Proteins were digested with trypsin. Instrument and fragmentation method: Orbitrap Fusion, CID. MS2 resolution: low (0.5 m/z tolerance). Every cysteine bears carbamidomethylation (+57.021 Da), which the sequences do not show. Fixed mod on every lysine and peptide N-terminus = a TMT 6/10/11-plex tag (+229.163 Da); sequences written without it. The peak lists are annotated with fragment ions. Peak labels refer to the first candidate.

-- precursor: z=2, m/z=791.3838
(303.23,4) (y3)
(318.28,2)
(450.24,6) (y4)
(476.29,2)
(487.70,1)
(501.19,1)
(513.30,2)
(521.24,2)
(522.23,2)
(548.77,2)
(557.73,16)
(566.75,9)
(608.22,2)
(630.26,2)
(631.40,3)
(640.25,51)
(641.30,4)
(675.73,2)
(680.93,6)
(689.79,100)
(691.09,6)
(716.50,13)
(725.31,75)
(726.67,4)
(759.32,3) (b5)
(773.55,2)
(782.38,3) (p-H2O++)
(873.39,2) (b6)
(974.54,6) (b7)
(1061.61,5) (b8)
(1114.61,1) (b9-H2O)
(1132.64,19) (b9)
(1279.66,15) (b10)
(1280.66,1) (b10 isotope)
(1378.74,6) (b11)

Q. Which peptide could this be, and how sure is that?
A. AAEEENTSAFVAN
Certainty: high